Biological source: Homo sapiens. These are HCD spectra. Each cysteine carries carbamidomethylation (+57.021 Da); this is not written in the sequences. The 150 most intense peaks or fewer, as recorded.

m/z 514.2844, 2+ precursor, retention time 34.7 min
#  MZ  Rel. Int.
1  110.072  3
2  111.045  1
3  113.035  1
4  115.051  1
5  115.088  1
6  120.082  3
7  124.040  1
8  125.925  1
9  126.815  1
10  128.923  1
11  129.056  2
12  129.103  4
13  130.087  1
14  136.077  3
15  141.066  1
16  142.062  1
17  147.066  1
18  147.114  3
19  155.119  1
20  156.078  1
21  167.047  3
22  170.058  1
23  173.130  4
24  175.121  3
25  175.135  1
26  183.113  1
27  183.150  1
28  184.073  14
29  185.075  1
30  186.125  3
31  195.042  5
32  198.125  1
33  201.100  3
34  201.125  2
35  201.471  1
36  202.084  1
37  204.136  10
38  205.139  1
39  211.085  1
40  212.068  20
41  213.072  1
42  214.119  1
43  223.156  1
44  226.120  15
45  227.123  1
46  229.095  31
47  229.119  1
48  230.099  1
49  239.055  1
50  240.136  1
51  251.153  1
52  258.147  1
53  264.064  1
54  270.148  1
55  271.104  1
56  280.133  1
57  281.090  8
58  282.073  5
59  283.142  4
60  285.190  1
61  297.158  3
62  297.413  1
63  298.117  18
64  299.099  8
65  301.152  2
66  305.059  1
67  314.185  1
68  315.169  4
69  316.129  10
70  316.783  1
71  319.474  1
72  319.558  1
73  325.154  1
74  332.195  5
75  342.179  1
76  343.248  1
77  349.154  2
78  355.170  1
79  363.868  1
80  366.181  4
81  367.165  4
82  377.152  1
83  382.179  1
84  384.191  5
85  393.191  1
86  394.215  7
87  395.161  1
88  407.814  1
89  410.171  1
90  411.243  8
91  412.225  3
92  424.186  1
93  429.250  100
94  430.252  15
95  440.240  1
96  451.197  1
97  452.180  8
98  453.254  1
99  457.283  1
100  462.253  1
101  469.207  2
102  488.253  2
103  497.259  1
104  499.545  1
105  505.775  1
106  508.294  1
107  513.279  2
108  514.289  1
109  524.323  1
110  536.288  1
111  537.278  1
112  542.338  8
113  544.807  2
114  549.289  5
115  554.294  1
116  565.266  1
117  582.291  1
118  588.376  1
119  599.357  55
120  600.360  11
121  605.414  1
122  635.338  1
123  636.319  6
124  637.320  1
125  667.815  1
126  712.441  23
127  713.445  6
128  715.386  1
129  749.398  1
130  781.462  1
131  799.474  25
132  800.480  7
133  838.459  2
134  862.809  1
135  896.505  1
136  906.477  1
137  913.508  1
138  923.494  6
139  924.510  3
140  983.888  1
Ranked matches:
  NNSLGLPQGK 0.99
Modified residues: none; Monoisotopic mass: 1026.5458 Da; Error: +8.2 ppm; Explained intensity: 73%; Protein: Transcription factor IIIB 50 kDa subunit (BRF2, Q9HAW0); Protein positions: 340-349
Fragment assignments: y4 at 429.250, y6 at 599.357, b2 at 229.095, y8 at 799.474, y7 at 712.441, b2-NH3 at 212.068, b3-H2O at 298.117, y4 isotope at 430.252, internal PQ at 226.120, internal NS-H2O at 184.073, y6 isotope at 600.360, b3 at 316.129, y2 at 204.136, y5 at 542.338, b3-NH3 at 299.099, y8 isotope at 800.480, y7 isotope at 713.445, y3 at 332.195, internal SL-CO at 173.130, y1-H2O at 129.103, y3-NH3 at 315.169, internal PQG at 283.142, y2-H2O at 186.125, a2 at 201.100, y4-NH3 at 412.225, y1 at 147.114, internal SL at 201.125, b5-NH3 at 469.207, b2 isotope at 230.099, b2-H2O at 211.085, internal PQ-CO at 198.125, y8-H2O at 781.462, b2-NH3 isotope at 213.072, y3-H2O at 314.185, b6-NH3 at 582.291, internal NS at 202.084, internal SLG at 258.147, precursor++ at 514.289, internal SLG-H2O at 240.136, precursor-NH3++ at 505.775, y2 isotope at 205.139, internal SL-H2O at 183.113, internal PQ isotope at 227.123, y1-NH3 at 130.087, internal NS-H2O isotope at 185.075